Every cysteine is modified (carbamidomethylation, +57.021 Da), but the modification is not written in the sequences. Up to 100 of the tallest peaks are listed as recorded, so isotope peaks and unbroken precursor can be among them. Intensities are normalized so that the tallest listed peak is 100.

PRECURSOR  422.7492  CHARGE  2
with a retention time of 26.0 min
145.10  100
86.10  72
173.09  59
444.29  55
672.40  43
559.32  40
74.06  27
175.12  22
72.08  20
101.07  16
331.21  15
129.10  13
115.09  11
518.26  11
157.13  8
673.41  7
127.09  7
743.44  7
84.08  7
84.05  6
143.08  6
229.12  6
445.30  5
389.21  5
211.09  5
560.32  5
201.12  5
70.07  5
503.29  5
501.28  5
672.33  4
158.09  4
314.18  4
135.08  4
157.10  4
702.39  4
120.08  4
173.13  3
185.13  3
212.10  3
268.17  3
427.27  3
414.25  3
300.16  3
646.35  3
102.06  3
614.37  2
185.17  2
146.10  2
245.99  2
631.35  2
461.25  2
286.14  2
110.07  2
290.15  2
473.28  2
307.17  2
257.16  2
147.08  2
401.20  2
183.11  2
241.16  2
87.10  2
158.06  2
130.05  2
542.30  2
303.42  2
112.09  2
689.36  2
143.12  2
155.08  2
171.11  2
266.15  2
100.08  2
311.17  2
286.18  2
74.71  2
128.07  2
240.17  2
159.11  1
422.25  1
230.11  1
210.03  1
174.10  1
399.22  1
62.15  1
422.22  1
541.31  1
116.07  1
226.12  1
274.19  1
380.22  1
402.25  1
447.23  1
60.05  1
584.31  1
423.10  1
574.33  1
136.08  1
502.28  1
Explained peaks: 175.12 is y1 +R; 274.19 is y2 +V; 331.21 is y3 +G; 444.29 is y4 +L; 559.32 is y5 +D; 672.40 is y6 +L; 743.44 is y7 +A; 173.09 is b2 +TA; 286.18 is b3 +L; 401.20 is b4 +D; 158.09 is y1-NH3; 257.16 is y2-NH3; 314.18 is y3-NH3; 427.27 is y4-NH3; 541.31 is y5-H2O; 542.30 is y5-NH3; 155.08 is b2-H2O; 268.17 is b3-H2O; 74.06 is a1; 145.10 is a2; 129.10 is int(GV-CO); 143.12 is int(LG-CO); 157.10 is int(GV); 157.13 is int(AL-CO); 171.11 is int(LG); 185.13 is int(AL); 201.12 is int(LD-CO); 229.12 is int(LD); 286.14 is int(DLG); 300.16 is int(ALD); 399.22 is int(LDLG); 72.08 is Imm-V; 86.10 is Imm-L/I; 112.09 is Imm-R-NH3; 87.10 is Imm-L/I M+1; 146.10 is a2 M+1; 174.10 is b2 M+1; 445.30 is y4 M+1; 560.32 is y5 M+1; 673.41 is y6 M+1
Candidate: TALDLGVR, 0.99
Mods: none
Monoisotopic mass: 843.4814 Da
Mass error: +2.9 ppm
Share of listed intensity explained: 75%
Cleavages seen: 7 of 7
Protein: Peroxiredoxin family protein (NITINOP_1644, A0A0S4KW11)
Taxon: Candidatus Nitrospira
Order not shown by the fragments: none

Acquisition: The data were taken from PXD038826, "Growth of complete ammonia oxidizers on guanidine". Sampled organism(s): Candidatus Nitrospira inopinata. Proteins were proteolysed with trypsin. Fragment spectra were generated by HCD and measured on Q Exactive HF.